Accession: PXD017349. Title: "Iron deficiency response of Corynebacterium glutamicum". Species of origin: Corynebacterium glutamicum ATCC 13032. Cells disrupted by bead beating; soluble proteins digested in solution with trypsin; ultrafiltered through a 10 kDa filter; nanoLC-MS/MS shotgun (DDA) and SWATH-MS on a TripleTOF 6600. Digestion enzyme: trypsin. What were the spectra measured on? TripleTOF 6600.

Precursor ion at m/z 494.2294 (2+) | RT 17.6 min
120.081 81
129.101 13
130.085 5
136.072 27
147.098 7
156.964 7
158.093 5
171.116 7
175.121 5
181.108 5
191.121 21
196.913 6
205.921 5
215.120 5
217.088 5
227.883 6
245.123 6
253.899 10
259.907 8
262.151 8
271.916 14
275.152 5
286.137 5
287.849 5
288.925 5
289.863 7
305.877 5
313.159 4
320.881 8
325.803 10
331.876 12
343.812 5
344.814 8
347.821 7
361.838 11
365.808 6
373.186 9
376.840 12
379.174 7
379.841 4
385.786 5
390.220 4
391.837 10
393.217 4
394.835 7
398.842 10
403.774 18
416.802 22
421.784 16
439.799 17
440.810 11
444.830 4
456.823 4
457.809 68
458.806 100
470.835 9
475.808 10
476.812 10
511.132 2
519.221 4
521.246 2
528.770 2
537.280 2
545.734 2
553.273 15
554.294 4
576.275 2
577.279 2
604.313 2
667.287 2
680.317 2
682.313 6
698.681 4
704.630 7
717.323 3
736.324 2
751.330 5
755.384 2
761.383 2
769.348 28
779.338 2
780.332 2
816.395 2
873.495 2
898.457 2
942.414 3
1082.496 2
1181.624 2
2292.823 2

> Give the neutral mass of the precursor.
By the relation M = (m/z − 1.00728) × 2, M is 986.444 Da.

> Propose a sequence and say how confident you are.
AFSEYQSR (very high, 99%)

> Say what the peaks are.
immonium F: 120.081
y6: 769.348
a2: 191.121
y4: 553.273
y3-NH3: 373.186
y2: 262.151
y2-NH3: 245.123
y5: 682.313
y1-NH3: 158.093
y1: 175.121
y6-H2O: 751.330